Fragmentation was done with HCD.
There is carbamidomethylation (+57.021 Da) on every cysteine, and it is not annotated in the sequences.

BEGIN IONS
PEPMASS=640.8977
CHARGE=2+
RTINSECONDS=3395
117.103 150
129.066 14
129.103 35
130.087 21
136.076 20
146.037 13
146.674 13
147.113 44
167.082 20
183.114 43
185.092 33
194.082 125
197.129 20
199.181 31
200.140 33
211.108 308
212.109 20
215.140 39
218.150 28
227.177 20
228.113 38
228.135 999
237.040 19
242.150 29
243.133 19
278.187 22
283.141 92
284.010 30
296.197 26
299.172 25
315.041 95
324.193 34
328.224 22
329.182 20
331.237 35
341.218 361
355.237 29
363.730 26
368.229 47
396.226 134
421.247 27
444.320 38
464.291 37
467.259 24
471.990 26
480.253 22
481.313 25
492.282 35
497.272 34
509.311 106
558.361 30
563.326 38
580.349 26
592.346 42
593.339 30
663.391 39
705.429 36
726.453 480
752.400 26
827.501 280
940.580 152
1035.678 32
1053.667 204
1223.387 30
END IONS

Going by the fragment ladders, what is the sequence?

A neutral mass of 1279.781 Da follows from the precursor at m/z 640.8977 with charge 2+.

The y series goes from the C-terminus, and its starting value is water plus a proton (19.018):
y1 147.113: +128.095 = K
y2 218.150: +71.037 = A
y3 331.237: +113.087 = L/I
y4 444.320: +113.083 = L/I
y5 558.361: +114.041 = N
y7 726.453: +168.092 = a mass that would fit A + P
y8 827.501: +101.048 = T
y9 940.580: +113.079 = L/I
y10 1053.667: +113.087 = L/I
Last y -> MH+ (whole peptide): 227.12 = a mass that would fit A + R, or L/I + N, or Q + V

b series, read from the N-terminus, beginning at a proton (1.007):
b2 228.135: +227.128 = a mass that would fit A + R, or L/I + N, or Q + V
b3 341.218: +113.083 = L/I

Together the steps give (227.128 Da)LLT(168.092 Da)NLLAK, with each open stretch written as its mass. Any L could be I.

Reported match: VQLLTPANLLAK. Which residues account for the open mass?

The gap of 227.128 is VQ, calculated 227.127.
The gap of 168.092 is PA, calculated 168.090.
Whole peptide: calculated 1279.786 Da, measured 1279.781.

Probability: 0.90
Assigned peaks:
129.10,y1-18
130.09,y1-17
147.11,y1
197.13,internal LT-18
199.18,internal LL-28
200.14,a2
211.11,b2-17
212.11,b2-17 isotope
215.14,internal LT
218.15,y2
227.18,internal LL
228.14,b2
242.15,internal QL
283.14,internal PAN
299.17,internal ANL
324.19,b3-17
328.22,internal LLT
331.24,y3
341.22,b3
355.24,internal QLL
363.73,y7^2+
396.23,internal PANL
444.32,y4
509.31,internal PANLL
558.36,y5
580.35,internal PANLLA
705.43,b7-18
726.45,y7
827.50,y8
940.58,y9
1053.67,y10